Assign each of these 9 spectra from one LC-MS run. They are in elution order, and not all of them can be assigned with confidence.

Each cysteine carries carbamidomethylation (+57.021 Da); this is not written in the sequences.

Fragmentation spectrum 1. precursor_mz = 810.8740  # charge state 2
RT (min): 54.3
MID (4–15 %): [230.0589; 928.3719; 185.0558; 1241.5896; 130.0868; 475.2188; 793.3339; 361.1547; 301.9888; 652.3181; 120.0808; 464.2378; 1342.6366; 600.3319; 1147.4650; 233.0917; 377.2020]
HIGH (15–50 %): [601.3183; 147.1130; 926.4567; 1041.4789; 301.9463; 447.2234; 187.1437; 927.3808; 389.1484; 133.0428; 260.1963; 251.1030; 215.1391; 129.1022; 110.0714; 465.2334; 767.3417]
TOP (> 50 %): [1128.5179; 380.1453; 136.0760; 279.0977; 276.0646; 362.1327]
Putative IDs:
1) YDTISDNPNPDQ[+0.9840]IK (65%)
2) YDTISDN[+0.9840]PNPDQIK (20%)
3) YDTISDNPN[+0.9840]PDQIK (10%)
Assigned peaks for the leading candidate: 1128.52 (y10); 380.15 (b3); 136.08 (imm(Y)); 279.10 (b2); 362.13 (b3-H2O); 601.32 (y5); 147.11 (y1); 926.46 (y8); 1041.48 (y9); 187.14 (int TI-CO); 260.20 (y2); 251.10 (a2); 215.14 (int TI); 129.10 (y1-H2O); 1241.59 (y11); 130.09 (y1-NH3); 475.22 (b4-H2O); 1342.64 (y12)

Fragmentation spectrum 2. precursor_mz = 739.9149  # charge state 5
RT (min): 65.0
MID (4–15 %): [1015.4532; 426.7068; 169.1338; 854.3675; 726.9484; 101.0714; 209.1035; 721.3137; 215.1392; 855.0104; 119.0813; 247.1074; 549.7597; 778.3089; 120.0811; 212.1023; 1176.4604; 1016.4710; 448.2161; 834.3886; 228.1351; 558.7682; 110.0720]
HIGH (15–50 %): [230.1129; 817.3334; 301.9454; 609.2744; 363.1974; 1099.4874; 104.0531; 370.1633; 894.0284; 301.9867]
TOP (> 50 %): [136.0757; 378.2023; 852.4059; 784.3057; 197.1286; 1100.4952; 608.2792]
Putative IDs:
1) AHTSPNMLYTQVGDGNSDHSCWERPEDMDTSR as its M+2 isotope (75%)
2) AHTSPNMLYTQVGDGN[+0.9840]SDHSCWERPEDMDTSR as its M+1 isotope (10%)
Assigned peaks for the leading candidate: 136.08 (imm(Y)); 378.20 (int LYT); 852.41 (b8); 784.31 (y20(3+)); 1100.50 (b10-NH3 13C); 608.28 (b6); 230.11 (int TQ); 817.33 (y21(3+)); 609.27 (y5); 363.20 (y3); 1099.49 (b10-NH3); 104.05 (imm(M)); 370.16 (b7(2+)); 1015.45 (b9); 426.71 (b8(2+)); 726.95 (y18(3+)); 101.07 (imm(Q)); 209.10 (b2); 721.31 (b7-H2O); 549.76 (b10-H2O(2+)); 212.10 (int PN); 834.39 (b8-H2O); 228.14 (int QV); 558.77 (b10(2+)); 110.07 (imm(H))

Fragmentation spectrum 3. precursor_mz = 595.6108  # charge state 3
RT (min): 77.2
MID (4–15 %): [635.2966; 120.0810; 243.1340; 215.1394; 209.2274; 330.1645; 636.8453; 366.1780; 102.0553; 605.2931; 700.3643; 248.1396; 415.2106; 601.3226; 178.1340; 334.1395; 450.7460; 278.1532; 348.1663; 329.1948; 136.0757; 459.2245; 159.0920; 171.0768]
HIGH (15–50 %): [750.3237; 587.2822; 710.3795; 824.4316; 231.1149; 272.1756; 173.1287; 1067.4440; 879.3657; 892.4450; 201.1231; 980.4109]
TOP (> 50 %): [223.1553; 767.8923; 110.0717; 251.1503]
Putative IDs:
1) QFSLEISTEN[+0.9840]GYHMK (99%)
Mass error: +1.0 ppm
Assigned peaks: 110.07 (imm(H)); 750.32 (y6); 587.28 (b5-H2O); 1067.44 (y9); 879.37 (y7); 980.41 (y8); 635.30 (y5); 120.08 (imm(F)); 330.16 (int SLE); 102.06 (imm(E)); 605.29 (b5); 700.36 (b6-H2O); 248.14 (a2); 415.21 (y3); 278.15 (y2); 136.08 (imm(Y)); 459.22 (b4-NH3)

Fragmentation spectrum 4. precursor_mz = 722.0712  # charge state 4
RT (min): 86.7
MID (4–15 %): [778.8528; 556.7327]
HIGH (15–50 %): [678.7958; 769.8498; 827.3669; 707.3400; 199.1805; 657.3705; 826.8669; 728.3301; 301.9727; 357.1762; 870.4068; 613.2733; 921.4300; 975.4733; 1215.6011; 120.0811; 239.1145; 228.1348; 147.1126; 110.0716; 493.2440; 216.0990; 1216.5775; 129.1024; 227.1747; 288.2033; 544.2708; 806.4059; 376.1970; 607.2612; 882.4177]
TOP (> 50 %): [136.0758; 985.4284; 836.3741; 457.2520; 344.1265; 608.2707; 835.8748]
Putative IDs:
1) HTNAYLDCHLMVTNPMDYVDQM[+15.9949]AK as its M+2 isotope (98%)
Assigned peaks: 136.08 (imm(Y)); 985.43 (y8); 836.37 (b14(2+) 13C); 344.13 (int PMD); 608.27 (y5); 835.87 (b14(2+)); 678.80 (b11(2+)); 769.85 (b13-H2O(2+)); 827.37 (b14-NH3(2+)); 707.34 (y6); 826.87 (b14-H2O(2+)); 728.33 (b12(2+)); 870.41 (y7); 613.27 (b10(2+)); 921.43 (y8-CH4SO); 239.11 (b2); 147.11 (y1); 110.07 (imm(H)); 493.24 (y4); 216.10 (int TN); 129.10 (y1-H2O); 544.27 (y5-CH4SO); 806.41 (y7-CH4SO); 607.26 (y10(2+)); 778.85 (b13(2+)); 556.73 (b9(2+))

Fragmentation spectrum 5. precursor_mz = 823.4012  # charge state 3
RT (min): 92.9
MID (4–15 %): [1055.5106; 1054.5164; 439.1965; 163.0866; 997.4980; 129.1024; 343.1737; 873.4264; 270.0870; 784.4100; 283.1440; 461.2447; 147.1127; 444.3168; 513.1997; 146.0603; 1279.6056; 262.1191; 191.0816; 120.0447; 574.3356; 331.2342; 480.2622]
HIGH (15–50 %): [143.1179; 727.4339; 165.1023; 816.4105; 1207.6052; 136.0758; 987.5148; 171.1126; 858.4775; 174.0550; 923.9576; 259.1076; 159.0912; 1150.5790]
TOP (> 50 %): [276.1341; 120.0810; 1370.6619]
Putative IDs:
1) GIW[+3.9949]NFTNPGVVSHNEILEM[+15.9949]YK (40%)
Assigned peaks: 120.08 (imm(F)); 143.12 (a2); 816.41 (y14(2+)); 136.08 (imm(Y)); 171.11 (b2); 923.96 (y16(2+)); 159.09 (imm(W)); 1055.51 (y8); 1054.52 (y18(2+)); 997.50 (y17(2+)); 129.10 (y1-H2O); 343.17 (b3-H2O); 873.43 (y15(2+)); 784.41 (y14-CH4SO(2+)); 147.11 (y1); 1279.61 (y10)

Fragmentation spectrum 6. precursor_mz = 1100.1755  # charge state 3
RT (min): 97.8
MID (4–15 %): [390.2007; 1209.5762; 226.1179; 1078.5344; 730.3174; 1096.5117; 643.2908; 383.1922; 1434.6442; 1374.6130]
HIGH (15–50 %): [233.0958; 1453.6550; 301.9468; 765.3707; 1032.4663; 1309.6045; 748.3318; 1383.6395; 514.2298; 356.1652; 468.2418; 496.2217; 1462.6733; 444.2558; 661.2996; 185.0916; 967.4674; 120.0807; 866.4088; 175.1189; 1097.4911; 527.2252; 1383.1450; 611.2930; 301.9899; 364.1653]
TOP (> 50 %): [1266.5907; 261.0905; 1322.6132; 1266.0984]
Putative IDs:
1) EMLGTFSPQLEPYNHVMPEETTPSGMFAR as its M+2 isotope (90%)
Assigned peaks: 1266.59 (b22(2+)); 261.09 (b2); 1322.61 (y12); 1266.10 (y22(2+)); 233.10 (a2); 1453.66 (y13); 765.37 (y7); 1032.47 (y18(2+)); 1309.60 (y23(2+)); 748.33 (b7-H2O); 1383.64 (y24(2+) 13C); 514.23 (b5-H2O); 356.17 (b3-H2O); 661.30 (b6-H2O); 185.09 (int SP); 967.47 (y9); 120.08 (imm(F)); 866.41 (y8); 175.12 (y1); 1383.15 (y24(2+)); 611.29 (int PYNHV); 226.12 (int PQ); 1096.51 (y10); 383.19 (y7(2+)); 1374.61 (y24-NH3(2+))

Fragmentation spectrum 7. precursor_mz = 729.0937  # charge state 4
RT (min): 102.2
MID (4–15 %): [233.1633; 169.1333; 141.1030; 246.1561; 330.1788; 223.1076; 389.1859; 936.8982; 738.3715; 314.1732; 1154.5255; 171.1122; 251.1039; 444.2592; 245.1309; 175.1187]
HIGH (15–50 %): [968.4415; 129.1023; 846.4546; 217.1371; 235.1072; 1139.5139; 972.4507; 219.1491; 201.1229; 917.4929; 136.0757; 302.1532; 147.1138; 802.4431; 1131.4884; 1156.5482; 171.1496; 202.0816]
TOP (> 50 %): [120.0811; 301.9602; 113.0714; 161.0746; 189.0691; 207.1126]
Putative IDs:
1) GMLSFVDNLENM[+15.9949]APEKGEYKDFFSK as its M+1 isotope (90%)
Assigned peaks: 120.08 (imm(F)); 161.07 (a2); 189.07 (b2); 968.44 (y16(2+)); 129.10 (y1-H2O); 1139.51 (y19(2+)); 136.08 (imm(Y)); 302.15 (b3); 147.11 (y1); 389.19 (b4)

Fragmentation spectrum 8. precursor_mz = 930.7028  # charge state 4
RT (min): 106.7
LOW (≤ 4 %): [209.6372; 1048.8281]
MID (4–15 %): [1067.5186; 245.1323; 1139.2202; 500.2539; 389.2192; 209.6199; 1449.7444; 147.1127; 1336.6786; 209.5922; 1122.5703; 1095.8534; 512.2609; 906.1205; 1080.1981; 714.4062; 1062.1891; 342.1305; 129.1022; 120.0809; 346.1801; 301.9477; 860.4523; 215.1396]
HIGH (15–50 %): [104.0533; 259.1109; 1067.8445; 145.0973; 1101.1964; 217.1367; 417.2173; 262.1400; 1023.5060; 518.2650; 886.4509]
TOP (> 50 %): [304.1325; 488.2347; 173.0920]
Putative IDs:
1) TAMLTGDNQAAAM[+15.9949]HAQEQLGNVLDVVHGDLLPEDK as its M+2 isotope (75%)
2) TAMLTGDN[+0.9840]QAAAM[+15.9949]HAQEQLGNVLDVVHGDLLPEDK as its M+1 isotope (10%)
Assigned peaks for the leading candidate: 304.13 (b3); 488.23 (y4); 173.09 (b2); 104.05 (imm(M)); 1067.84 (y30(3+) 13C); 145.10 (a2); 1101.20 (y31(3+)); 217.14 (int ML-CO); 417.22 (b4); 262.14 (y2); 1023.51 (y9); 518.27 (b5); 886.45 (y8); 1067.52 (y30(3+)); 245.13 (int ML); 500.25 (b5-H2O); 389.22 (a4); 1449.74 (y13); 147.11 (y1); 1336.68 (y12); 1122.57 (y10); 512.26 (y9(2+)); 714.41 (y6); 342.13 (int PED); 129.10 (y1-H2O); 346.18 (int MLT); 860.45 (y16(2+)); 215.14 (int LT)

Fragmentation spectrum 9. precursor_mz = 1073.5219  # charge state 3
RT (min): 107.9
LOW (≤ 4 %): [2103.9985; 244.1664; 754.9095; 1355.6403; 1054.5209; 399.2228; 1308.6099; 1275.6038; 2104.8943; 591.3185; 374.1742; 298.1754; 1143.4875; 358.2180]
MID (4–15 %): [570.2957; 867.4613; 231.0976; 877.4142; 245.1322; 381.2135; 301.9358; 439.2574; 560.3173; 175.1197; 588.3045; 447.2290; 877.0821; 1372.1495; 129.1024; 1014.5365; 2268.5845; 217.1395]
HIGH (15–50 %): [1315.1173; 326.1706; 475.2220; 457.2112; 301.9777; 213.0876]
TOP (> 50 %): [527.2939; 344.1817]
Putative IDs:
1) ETIMLPGCDYNHWLIVMEFPKDPAPSR as its M+2 isotope (90%)
Assigned peaks: 527.29 (y5); 344.18 (b3); 1315.12 (y22(2+)); 326.17 (b3-H2O); 475.22 (b4); 457.21 (b4-H2O); 213.09 (b2-H2O); 570.30 (b5-H2O); 867.46 (y8); 231.10 (b2); 245.13 (int IM); 175.12 (y1); 588.30 (b5); 447.23 (a4); 1014.54 (y9); 374.17 (int EFP); 358.22 (int IML)

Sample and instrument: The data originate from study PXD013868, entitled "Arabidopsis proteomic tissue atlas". Organism of origin: Arabidopsis thaliana. Experimental condition: strain: Columbia-0; genotype: wild type. enzyme=trypsin. The fragmentation method was HCD, and the measurements were made on Q Exactive HF.